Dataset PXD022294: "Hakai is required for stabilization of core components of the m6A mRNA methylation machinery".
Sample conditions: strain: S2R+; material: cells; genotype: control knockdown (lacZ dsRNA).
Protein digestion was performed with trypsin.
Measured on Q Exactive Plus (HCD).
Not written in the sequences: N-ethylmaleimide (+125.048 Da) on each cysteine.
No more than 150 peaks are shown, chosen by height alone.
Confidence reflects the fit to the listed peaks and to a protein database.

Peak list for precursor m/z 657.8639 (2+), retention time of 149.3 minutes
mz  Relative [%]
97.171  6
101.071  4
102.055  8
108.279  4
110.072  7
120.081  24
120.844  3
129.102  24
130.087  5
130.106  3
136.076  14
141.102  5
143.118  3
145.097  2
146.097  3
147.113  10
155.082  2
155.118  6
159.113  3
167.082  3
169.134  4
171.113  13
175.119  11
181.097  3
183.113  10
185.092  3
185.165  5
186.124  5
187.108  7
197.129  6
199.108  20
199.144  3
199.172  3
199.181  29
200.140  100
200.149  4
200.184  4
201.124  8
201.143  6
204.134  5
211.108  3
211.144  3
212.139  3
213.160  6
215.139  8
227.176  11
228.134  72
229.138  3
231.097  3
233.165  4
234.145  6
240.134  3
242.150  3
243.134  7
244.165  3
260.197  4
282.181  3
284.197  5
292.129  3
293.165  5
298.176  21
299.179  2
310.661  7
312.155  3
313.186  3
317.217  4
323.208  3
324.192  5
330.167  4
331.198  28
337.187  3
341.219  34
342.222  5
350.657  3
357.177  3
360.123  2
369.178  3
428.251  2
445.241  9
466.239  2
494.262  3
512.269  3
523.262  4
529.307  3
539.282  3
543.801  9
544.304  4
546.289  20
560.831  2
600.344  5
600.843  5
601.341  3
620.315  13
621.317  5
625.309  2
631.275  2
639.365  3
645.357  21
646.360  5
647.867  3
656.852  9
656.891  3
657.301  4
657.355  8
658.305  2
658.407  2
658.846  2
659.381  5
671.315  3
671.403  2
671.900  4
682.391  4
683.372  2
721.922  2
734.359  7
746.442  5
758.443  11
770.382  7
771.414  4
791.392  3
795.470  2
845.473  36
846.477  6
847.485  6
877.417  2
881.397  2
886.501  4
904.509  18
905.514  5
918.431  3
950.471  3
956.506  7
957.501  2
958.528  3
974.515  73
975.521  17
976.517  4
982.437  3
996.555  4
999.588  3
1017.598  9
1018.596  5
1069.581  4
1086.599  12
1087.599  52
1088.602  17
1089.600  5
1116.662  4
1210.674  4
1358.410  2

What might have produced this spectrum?
NLIESLVTNPSK
Confidence in the match: very strong, 99%

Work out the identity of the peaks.
y1 at 147.113, y2 at 234.145, y3 at 331.198, y4 at 445.241, y5 at 546.289, y6 at 645.357, y7 at 758.443, y8 at 845.473, y9 at 974.515, y10 at 1087.599, b2 at 228.134, b3 at 341.219, y1-H2O at 129.102, y1-NH3 at 130.087, y3-H2O at 313.186, y9-H2O at 956.506, y10-H2O at 1069.581, b2-NH3 at 211.108, b3-H2O at 323.208, b3-NH3 at 324.192, b5-H2O at 539.282, a2 at 200.140, int(PS-H2O) at 167.082, int(SL-H2O) at 183.113, int(PS) at 185.092, int(LV-CO) at 185.165, int(LI-CO) at 199.181, int(SL) at 201.124, int(LV) at 213.160, int(IE-CO) at 215.139, int(LI) at 227.176, int(IE) at 243.134, int(IES-H2O) at 312.155, int(IES) at 330.167, int(LVTN) at 428.251, imm. E at 102.055, y1-H2O 13C at 130.106, int(LI-CO) 13C at 200.184, b2 13C at 229.138, b3 13C at 342.222, y6 13C at 646.360, y8 13C at 846.477, y8 13C2 at 847.485, y9-H2O 13C at 957.501, y9 13C at 975.521, y9 13C2 at 976.517, y10 13C at 1088.602, y10 13C2 at 1089.600
Probable second peptide in the scan: VSPDM(ox)AIFITM(ox)NPGYAGR, charge 3, m/z 657.98; its peaks: y1 at 175.119, b2 at 187.108, y4 at 466.239, y5 at 523.262, y6 at 620.315, y7 at 734.359, b8 at 877.417, y8 at 881.397, y9 at 982.437